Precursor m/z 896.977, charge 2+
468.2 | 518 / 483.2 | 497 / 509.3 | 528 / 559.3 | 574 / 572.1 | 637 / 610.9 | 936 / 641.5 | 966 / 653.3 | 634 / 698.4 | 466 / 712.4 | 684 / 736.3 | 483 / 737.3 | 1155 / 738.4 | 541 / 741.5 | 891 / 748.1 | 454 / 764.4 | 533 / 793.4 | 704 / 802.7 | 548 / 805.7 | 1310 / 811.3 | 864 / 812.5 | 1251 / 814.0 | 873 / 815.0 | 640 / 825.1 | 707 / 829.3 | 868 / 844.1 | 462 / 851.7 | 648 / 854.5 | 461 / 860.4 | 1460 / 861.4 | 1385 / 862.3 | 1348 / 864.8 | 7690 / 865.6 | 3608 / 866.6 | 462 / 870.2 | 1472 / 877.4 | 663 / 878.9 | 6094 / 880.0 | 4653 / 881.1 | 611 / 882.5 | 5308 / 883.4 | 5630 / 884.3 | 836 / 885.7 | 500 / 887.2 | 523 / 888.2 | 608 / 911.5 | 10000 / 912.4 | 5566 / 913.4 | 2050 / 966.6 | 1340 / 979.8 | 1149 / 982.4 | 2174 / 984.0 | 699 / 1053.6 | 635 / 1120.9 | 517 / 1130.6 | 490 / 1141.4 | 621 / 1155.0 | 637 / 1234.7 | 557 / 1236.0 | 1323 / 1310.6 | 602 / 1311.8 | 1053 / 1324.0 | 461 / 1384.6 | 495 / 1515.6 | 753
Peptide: LAQGLGAEAAPPSAPDTVK
ID confidence: fairly high, 90%
Chemical formula: C78H129N21O27; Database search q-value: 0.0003
Peak assignments: {"483.2": "b5+", "559.3": "y5+", "793.4": "b9-H2O+", "811.3": "b9+", "882.5": "b10+", "888.2": "parent-H2O++", "911.5": "y9+", "912.4": "y9+ M+1", "982.4": "y10+", "1053.6": "y11+", "1234.7": "b14+", "1310.6": "y14+"}

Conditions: The origin of the sample is Ceratopteris richardii. Sample conditions: run type: fraction series; material: frond extract; extract: native extract, size exclusion chromatography. Proteolysis: trypsin. Instrument used: Orbitrap Fusion. Fragment masses are of low resolution, good to about 0.5 m/z.